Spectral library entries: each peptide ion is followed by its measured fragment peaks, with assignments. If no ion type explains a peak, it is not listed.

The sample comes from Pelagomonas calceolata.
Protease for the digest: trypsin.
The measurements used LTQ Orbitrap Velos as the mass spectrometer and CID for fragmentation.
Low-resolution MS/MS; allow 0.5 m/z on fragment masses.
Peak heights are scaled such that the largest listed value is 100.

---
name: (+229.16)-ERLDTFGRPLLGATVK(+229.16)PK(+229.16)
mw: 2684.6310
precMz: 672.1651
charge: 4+
masses: [844.25,830.54,828.67,819.78,744.47,743.42,741.88,738.77,727.46,726.46,725.38,648.57,628.43,602.84,580.30,474.33,473.33,376.24]
heights: [100,6,4,10,6,15,25,22,3,7,4,21,4,10,18,6,24,4]
assignment: ["b5","y3","b13(2+)","y11(2+)","b4 iso1","b4","y10(2+)","b16(3+)","b4-17 iso1","b4-17","b4-18","y14(3+)","b3","b8(2+)","y7(2+) or b14-18(3+)","y2 iso1","y2","y1"]
Confidence: near certain

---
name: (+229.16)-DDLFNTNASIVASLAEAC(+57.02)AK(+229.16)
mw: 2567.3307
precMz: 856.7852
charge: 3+
masses: [1491.85,1490.72,1420.87,1419.69,1321.76,1320.76,1207.66,1189.66,1120.60,1097.32,881.91,879.52,878.53,808.45,807.50,789.51,780.50,745.99,720.51,710.64,679.39,678.45,661.11,652.11,608.38,607.39,604.43,589.40,560.99,447.31,377.18,376.27]
heights: [6,7,6,10,11,15,5,7,9,10,59,18,51,17,43,16,45,43,8,100,17,43,35,86,18,66,7,5,25,30,7,36]
assignment: ["b12 iso1","b12","b11 iso1","b11","b10 iso1","b10","b9","b9-18","b8","b19(2+)","b15(2+)","y6 iso1","y6","y5 iso1","y5","b13(2+) or y5-18","b13-18(2+)","b12(2+)","b4","b11(2+)","y4 iso1","y4","b10(2+)","b10-18(2+)","y3 iso1","y3","b9(2+)","y3-18","b8(2+)","y2","y1 iso1","y1"]
Confidence: near certain

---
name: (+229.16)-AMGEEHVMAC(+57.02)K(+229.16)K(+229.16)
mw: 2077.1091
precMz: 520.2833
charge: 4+
masses: [748.39,747.42,619.33,618.36,597.99,548.66,492.32,487.71,483.01,447.47,442.83,433.83]
heights: [6,18,4,13,40,100,10,6,25,9,41,3]
assignment: ["b5 iso1","b5","b4 iso1","b4","y6(2+)","y5(2+) or b8-18(2+)","b7(2+)","y8(3+)","y4(2+)","y3(2+)","b6(2+)","b6-18(2+)"]
Confidence: near certain

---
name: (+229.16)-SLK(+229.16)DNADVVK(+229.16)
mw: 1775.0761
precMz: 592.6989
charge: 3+
masses: [875.52,874.50,760.59,730.54,701.18,690.32,689.46,674.17,651.57,601.88,544.30,508.83,475.32,451.96,376.24]
heights: [10,21,12,8,19,8,14,12,17,54,17,17,21,100,35]
assignment: ["y6 iso1","y6","y5","y9(2+)","b9(2+)","y4 iso1","y4","y8(2+)","b8(2+)","b7(2+)","b6(2+)","b5(2+)","y2","b4(2+)","y1"]
Confidence: near certain

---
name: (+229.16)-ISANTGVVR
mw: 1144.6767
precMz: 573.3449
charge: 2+
masses: [972.79,971.63,873.55,872.54,844.54,804.45,803.49,774.53,773.49,716.51,645.50,615.55,531.44,501.35,430.31,343.24,315.43,257.21,175.27]
heights: [19,38,30,71,13,44,100,17,51,27,8,17,9,16,30,34,35,12,19]
assignment: ["b8 iso1","b8","b7 iso1","b7","a7","y8 iso1","y8","b6 iso1","b6","b5 or y7","y6","b4","y5","b3","b2 or y4","b1","a1","y2-17 or y5-18(2+)","y1"]
Confidence: near certain